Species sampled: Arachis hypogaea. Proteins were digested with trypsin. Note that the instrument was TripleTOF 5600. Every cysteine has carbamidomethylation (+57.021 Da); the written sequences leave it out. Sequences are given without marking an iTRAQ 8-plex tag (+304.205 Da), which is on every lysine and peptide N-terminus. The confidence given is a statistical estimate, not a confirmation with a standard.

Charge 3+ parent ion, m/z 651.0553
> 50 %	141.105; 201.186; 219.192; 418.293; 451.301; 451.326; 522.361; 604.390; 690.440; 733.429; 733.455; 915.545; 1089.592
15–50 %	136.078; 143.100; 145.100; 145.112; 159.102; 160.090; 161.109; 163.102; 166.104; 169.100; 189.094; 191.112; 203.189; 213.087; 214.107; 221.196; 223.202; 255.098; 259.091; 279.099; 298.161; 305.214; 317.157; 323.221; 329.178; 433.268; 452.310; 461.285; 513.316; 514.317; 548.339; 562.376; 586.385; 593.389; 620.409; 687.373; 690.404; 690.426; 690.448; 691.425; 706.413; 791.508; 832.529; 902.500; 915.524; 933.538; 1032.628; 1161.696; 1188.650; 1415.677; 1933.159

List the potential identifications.
LSVEVTVQTPAAK
Posterior probability: 99%
Lower-ranked matches: n/a

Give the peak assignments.
y1+	451.326
y2+	522.361
y3+	593.389
y4+	690.448
y5+	791.508
b1+	418.293
b3+	604.390
b4+	733.429
b6+	933.538
b7+	1032.628
b3-H2O+	586.385
b6-H2O+	915.545
cleaved tag	305.214

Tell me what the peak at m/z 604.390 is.
You are looking at b3+ at m/z 604.390, which corresponds to the first 3 residues (LSV), charge 1+.

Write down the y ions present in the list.
y1, y2, y3, y4 and y5.

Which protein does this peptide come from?
Bet v I/Major latex protein domain-containing protein (Ahy_A07g031745, A0A445C4W0), residues 7 to 19 (other genes whose proteins hold it: 1).

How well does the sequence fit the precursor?
We calculate m/z 651.0610, so the error is -8.7 ppm.